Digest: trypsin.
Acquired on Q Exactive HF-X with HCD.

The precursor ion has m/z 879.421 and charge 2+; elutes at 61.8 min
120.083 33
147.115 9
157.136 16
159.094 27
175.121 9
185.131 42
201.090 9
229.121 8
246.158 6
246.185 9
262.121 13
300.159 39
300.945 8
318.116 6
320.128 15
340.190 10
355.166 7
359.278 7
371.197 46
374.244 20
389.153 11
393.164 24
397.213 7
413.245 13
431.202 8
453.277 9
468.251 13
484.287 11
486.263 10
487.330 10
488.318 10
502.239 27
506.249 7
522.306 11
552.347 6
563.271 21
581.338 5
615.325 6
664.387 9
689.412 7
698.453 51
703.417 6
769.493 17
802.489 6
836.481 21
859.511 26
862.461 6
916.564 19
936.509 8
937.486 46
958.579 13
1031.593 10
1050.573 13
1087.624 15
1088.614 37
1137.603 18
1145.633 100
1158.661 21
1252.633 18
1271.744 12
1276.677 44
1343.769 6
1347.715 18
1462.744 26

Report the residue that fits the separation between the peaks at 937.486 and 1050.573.
Here the gap is 113.087, a match for leucine or isoleucine (L/I) with its residue mass of 113.084.

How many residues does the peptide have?
Length: 16 residues.

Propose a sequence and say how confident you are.
1. DGFWDSLGSQ[Deamidated]AAYIAR (prob. 0.95)

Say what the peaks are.
imm F = 120.083, imm W = 159.094, y1 = 175.121, y2 = 246.158, b3 = 320.128, y4 = 522.306, y6 = 664.387, y8-H2O = 862.461, y9 = 937.486, y10 = 1050.573, y11 = 1137.603, y12 = 1252.633